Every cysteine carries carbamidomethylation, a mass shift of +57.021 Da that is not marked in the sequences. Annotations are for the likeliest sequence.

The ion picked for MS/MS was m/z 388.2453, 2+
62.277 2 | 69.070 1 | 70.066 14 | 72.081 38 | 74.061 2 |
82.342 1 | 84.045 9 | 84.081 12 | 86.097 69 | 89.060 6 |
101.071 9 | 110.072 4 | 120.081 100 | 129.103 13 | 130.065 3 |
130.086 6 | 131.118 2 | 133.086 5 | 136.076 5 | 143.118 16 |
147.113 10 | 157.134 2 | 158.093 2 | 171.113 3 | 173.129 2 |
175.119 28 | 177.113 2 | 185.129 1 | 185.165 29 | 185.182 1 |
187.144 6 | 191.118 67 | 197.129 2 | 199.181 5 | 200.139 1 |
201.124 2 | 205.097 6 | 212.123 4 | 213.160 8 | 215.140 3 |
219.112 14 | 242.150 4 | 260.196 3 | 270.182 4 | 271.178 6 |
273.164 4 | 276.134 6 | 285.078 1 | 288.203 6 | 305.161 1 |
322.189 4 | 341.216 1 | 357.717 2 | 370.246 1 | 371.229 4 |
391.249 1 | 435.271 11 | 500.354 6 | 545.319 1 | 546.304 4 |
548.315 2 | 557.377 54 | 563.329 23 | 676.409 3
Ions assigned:
| m/z | ion |
|---|---|
| 120.08 | immonium F |
| 86.10 | immonium L/I |
| 191.12 | a2 |
| 557.38 | y5 |
| 72.08 | immonium V |
| 185.17 | internal IV-CO |
| 175.12 | y1 |
| 143.12 | internal GI-CO |
| 219.11 | b2 |
| 213.16 | internal IV |
| 271.18 | y2-NH3 |
| 276.13 | b3 |
| 205.10 | internal FG |
| 288.20 | y2 |
| 500.35 | y4 |
| 270.18 | internal GIV |
| 171.11 | internal GI |
| 158.09 | y1-NH3 |
| 370.25 | y3-NH3 |
Proposed peptide: AFGIVIR - 0.65; or anything else - 0.35
Observed mass: 774.476 Da

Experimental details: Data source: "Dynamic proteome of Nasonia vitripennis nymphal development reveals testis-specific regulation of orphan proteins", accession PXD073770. Organism(s): Nasonia vitripennis. The proteins underwent trypsin digestion. Instrument used: Q Exactive HF.